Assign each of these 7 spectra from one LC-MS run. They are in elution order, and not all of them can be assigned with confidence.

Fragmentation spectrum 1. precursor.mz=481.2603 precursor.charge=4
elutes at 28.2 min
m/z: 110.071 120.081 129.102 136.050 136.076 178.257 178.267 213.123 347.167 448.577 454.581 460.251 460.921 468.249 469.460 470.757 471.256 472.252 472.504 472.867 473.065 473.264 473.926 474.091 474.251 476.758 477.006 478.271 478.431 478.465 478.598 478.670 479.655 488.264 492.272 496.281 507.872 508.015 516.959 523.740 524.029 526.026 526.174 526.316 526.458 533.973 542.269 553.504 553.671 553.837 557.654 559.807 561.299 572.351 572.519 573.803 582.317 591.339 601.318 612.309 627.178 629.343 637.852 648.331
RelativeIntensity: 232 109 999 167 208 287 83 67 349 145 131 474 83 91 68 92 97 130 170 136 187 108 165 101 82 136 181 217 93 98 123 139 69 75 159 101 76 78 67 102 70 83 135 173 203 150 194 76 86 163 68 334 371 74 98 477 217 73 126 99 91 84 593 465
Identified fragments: y3 at 347.167; y4 at 460.251; y5 at 561.299; y6 at 648.331; y12+++ at 460.921; b4 at 542.269; b8++ at 492.272; b9++ at 573.803; b10++ at 637.852; b11+++ at 454.581; b12+++ at 488.264; b10-NH3++ at 629.343; precursor-H2O++++ at 476.758; precursor-NH3++++ at 477.006; immonium Y at 136.076
Sequence: QRQEIRTAYKSTIGRD
Estimated confidence: probable, 90%
Lower-ranked matches: nothing close
Elemental formula: C80H136N28O27; Error: -0.5 ppm; Cleavages seen: 7 of 15; Residues whose order the peaks leave open: Q1-E4, I5-A8, G14-D16

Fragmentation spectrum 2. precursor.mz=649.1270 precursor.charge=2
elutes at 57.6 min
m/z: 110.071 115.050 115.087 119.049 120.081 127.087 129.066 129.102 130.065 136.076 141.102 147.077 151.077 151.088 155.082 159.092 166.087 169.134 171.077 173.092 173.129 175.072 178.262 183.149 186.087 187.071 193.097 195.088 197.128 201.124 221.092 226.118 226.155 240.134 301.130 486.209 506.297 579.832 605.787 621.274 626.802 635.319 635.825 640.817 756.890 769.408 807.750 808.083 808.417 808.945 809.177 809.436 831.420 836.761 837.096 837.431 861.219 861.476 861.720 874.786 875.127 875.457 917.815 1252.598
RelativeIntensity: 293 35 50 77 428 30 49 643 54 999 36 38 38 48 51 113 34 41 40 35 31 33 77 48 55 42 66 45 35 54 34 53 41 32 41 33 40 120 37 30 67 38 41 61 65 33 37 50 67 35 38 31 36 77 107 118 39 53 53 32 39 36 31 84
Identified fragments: none
Sequence: unidentified

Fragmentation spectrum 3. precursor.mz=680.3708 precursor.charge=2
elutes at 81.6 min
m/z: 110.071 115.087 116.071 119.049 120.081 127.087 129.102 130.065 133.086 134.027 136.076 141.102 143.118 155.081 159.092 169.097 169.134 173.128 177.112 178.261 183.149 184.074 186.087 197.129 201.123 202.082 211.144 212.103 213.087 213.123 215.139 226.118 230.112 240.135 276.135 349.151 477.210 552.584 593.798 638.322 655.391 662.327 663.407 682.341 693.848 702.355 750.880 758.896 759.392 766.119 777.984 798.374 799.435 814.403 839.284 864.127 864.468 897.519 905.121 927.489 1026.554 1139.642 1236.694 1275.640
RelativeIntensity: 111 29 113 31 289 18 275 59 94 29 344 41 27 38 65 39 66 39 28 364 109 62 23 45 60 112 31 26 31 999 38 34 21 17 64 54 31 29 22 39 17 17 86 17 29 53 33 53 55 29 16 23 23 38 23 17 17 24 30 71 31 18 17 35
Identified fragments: none
Sequence: unknown

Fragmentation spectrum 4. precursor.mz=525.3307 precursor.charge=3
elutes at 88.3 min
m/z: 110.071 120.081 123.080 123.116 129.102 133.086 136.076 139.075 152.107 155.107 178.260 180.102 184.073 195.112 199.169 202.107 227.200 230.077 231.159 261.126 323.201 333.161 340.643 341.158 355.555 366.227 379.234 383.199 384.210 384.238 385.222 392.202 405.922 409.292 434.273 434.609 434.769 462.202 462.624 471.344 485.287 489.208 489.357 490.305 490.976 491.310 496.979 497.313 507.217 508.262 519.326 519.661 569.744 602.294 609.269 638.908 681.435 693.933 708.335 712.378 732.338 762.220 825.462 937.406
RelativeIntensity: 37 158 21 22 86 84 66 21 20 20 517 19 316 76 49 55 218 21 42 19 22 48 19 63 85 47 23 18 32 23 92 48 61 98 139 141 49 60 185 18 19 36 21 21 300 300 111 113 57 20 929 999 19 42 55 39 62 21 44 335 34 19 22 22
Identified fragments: none
Sequence: not identified

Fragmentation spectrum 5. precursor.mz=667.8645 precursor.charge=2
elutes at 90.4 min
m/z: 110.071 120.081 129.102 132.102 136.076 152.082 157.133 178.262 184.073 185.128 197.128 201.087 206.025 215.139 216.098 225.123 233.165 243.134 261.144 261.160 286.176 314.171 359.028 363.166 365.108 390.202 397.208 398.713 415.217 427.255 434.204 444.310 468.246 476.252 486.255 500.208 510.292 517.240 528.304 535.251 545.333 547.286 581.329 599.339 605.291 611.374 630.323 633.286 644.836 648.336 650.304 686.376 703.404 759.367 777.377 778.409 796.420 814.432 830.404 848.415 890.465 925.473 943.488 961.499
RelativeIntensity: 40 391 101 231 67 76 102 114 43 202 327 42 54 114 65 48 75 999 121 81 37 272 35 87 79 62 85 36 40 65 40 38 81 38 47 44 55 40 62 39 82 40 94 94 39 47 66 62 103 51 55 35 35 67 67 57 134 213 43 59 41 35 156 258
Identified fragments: y1 at 132.102; y2 at 261.144; b2 at 185.128; b3 at 314.171; b4 at 427.255; b5 at 528.304; b6 at 599.339; b7 at 686.376; b8 at 814.432; b9 at 961.499; y2-H2O at 243.134; y8-H2O at 890.465; b5-H2O at 510.292; b6-H2O at 581.329; b8-H2O at 796.420; b9-H2O at 943.488; a2 at 157.133; a3 at 286.176; int LT-H2O at 197.128; int AE at 201.087; int LT at 215.139; int SQ at 216.098; int FL-CO at 233.165; int FL at 261.160; int SQF at 363.166; int FLE at 390.202; int AELT at 415.217; int ASQF at 434.204; int SQFL at 476.252; immonium F at 120.081
Sequence: LAELTASQFLEI
Estimated confidence: confident, 99%
Lower-ranked matches: nothing close
Elemental formula: C61H99N13O20; Error: +1.1 ppm; Cleavages seen: 10 of 11; Residues whose order the peaks leave open: L1-A2

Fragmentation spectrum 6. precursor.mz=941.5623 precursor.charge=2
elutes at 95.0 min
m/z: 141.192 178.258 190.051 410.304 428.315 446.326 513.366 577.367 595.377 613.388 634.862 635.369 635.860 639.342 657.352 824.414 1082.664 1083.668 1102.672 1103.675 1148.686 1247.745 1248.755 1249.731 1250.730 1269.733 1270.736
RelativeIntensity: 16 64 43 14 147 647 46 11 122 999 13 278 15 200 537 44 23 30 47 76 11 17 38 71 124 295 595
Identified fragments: none
Sequence: unassigned

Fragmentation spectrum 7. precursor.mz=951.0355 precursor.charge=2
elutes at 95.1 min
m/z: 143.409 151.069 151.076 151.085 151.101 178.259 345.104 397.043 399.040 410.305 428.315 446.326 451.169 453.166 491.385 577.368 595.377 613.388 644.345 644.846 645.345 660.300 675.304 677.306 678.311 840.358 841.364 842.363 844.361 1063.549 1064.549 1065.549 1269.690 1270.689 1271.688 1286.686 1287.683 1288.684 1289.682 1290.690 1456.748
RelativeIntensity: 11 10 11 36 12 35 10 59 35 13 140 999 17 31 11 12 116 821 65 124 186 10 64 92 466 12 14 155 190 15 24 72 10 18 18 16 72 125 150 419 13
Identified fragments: none
Sequence: unidentified

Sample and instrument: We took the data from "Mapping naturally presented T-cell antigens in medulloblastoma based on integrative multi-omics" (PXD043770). Derived from Homo sapiens. Sample conditions: material: brain tumor tissue; clinical group: medulloblastoma; extract: HLA class II immunoprecipitation (Tü39 and L243). The peptides were measured without protease digestion. The instrument in this experiment was Orbitrap Fusion Lumos; ions were fragmented by HCD.